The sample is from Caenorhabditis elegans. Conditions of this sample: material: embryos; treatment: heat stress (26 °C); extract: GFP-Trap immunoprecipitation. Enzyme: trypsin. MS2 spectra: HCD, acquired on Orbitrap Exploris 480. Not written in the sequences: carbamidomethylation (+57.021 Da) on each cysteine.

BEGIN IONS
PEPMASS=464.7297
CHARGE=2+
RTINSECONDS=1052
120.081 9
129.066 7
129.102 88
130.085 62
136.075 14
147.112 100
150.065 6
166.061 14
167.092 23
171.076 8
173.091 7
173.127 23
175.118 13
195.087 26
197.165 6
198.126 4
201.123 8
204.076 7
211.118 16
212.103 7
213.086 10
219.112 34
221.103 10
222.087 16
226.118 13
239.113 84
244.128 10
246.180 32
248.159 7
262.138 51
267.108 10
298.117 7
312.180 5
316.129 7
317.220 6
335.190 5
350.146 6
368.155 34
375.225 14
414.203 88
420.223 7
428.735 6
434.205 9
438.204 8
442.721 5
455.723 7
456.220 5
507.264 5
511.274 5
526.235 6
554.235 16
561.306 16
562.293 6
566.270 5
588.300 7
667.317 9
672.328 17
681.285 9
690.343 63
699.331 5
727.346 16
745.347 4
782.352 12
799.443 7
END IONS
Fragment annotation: 129.102: y1-H2O | 130.085: y1-NH3 | 147.112: y1 | 211.118: a2 | 221.103: b2-H2O | 239.113: b2 | 244.128: y2-H2O | 262.138: y2 | 267.108: internal-HE | 298.117: internal-EW-H2O | 316.129: internal-EW | 350.146: b3-H2O | 368.155: b3 | 375.225: y3 | 414.203: y6²⁺ | 455.723: parent-H2O²⁺ | 456.220: parent-NH3²⁺ | 526.235: a4 | 554.235: b4 | 561.306: y4 | 566.270: internal-HEWL | 667.317: b5 | 672.328: y5-H2O | 690.343: y5 | 782.352: b6
Plausible peptides:
#1 THEWLDK | 0.99
Modified residues: none
Mass error: -0.2 ppm
Matched intensity: 65%
Bond coverage: 6 of 6
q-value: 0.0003
Protein match: Dipeptidyl peptidase 3 (dpt-1, G5ECW7)
Protein positions: 287-293
Order not shown by the fragments: none